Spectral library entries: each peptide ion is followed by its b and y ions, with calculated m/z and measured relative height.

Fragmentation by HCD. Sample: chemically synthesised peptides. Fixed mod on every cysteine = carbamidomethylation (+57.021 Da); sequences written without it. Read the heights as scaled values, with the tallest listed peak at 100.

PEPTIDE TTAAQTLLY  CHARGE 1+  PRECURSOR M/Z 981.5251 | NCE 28
274.140 <34>(b3) 295.165 <21>(y2)
345.177 <60>(b4) 473.235 <70>(b5)
509.297 <21>(y4) 574.283 <81>(b6)
687.367 <100>(b7) 800.451 <45>(b8)

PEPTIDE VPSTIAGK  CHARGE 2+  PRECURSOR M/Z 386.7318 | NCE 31
147.113 <4>(y1) 197.128 <5>(b2)
204.134 <7>(y2) 275.171 <14>(y3)
284.160 <3>(b3) 337.198 <100>(y7²⁺)
388.255 <6>(y4) 489.303 <15>(y5)
576.335 <46>(y6) 673.388 <34>(y7)

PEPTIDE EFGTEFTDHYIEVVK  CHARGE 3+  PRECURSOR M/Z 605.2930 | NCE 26
147.113 <9>(y1) 246.181 <6>(y2)
277.118 <7>(b2) 345.250 <4>(y3)
444.253 <6>(y7²⁺) 474.292 <4>(y4)
501.766 <7>(y8²⁺) 552.290 <26>(y9²⁺)
587.376 <3>(y5) 625.824 <84>(y10²⁺)
690.346 <75>(y11²⁺) 740.870 <19>(y12²⁺)
750.440 <6>(y6) 769.380 <100>(y13²⁺)
842.914 <5>(y14²⁺) 887.499 <3>(y7)
1002.525 <3>(y8) 1103.573 <3>(y9)

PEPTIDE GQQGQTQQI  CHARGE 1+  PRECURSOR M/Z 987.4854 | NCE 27
186.087 <28>(b2) 260.160 <57>(y2)
314.146 <100>(b3) 388.219 <19>(y3)
489.267 <58>(y4) 499.226 <66>(b5)
600.274 <91>(b6) 728.332 <62>(b7)
802.405 <60>(y7) 856.391 <81>(b8)

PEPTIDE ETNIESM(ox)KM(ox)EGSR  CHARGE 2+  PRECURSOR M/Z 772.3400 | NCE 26
175.119 <8>(y1) 319.172 <46>(y3)
345.140 <54>(b3) 448.215 <23>(y4)
458.225 <38>(b4) 587.267 <31>(b5)
595.250 <31>(y5) 600.273 <31>(y10²⁺)
657.295 <100>(y11²⁺) 707.819 <62>(y12²⁺)
723.345 <38>(y6) 870.381 <23>(y7)
957.413 <100>(y8) 1086.455 <92>(y9)
1225.508 <15>(b10)

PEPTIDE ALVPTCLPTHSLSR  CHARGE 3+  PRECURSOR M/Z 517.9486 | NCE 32
175.119 <7>(y1) 185.128 <62>(b2)
284.197 <9>(b3) 300.167 <3>(y5²⁺)
375.235 <2>(y3) 399.217 <10>(y7²⁺)
462.267 <13>(y4) 535.774 <15>(y9²⁺)
586.298 <28>(y10²⁺) 599.326 <7>(y5)
634.824 <81>(y11²⁺) 684.359 <11>(y12²⁺)
700.374 <7>(y6) 797.426 <100>(y7)
910.510 <17>(y8) 1070.541 <15>(y9)
1171.589 <10>(y10)

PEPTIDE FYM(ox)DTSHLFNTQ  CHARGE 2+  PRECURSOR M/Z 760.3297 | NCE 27
147.076 <100>(y1) 248.124 <84>(y2)
311.139 <41>(b2) 362.167 <22>(y3)
449.674 <4>(b7²⁺) 458.174 <24>(b3)
506.216 <6>(b8²⁺) 509.235 <7>(y4)
573.201 <12>(b4) 579.750 <7>(b9²⁺)
605.264 <12>(y10²⁺) 622.320 <4>(y5)
636.771 <27>(b10²⁺) 674.249 <7>(b5)
686.796 <13>(y11²⁺) 687.295 <28>(b11²⁺)
759.378 <10>(y6) 761.281 <3>(b6)
846.410 <13>(y7) 898.340 <22>(b7)
947.458 <22>(y8) 1011.424 <55>(b8)
1062.485 <44>(y9) 1158.492 <61>(b9)
1209.521 <62>(y10) 1272.535 <56>(b10)
1372.584 <4>(y11) 1373.583 <26>(b11)

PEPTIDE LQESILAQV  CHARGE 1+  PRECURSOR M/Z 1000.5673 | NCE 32
242.150 <100>(b2) 246.145 <19>(y2)
317.182 <10>(y3) 371.193 <57>(b3)
458.225 <58>(b4) 571.309 <40>(b5)
684.393 <13>(b6) 755.430 <13>(b7)

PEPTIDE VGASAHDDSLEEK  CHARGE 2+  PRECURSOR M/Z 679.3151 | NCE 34
147.113 <80>(y1) 157.097 <67>(b2)
228.134 <29>(b3) 276.155 <86>(y2)
315.166 <13>(b4) 386.203 <7>(b5)
405.198 <26>(y3) 420.678 <3>(b9²⁺)
486.717 <89>(y8²⁺) 518.282 <11>(y4)
522.236 <31>(y9²⁺) 523.262 <26>(b6)
565.752 <54>(y10²⁺) 601.270 <34>(y11²⁺)
605.314 <46>(y5) 629.781 <100>(y12²⁺)
638.289 <21>(b7) 720.341 <36>(y6)
753.316 <29>(b8) 835.368 <86>(y7)
840.348 <39>(b9) 953.432 <32>(b10)
972.427 <90>(y8) 1043.464 <37>(y9)
1082.475 <55>(b11) 1130.496 <25>(y10)
1201.533 <9>(y11) 1211.517 <18>(b12)
1258.555 <13>(y12)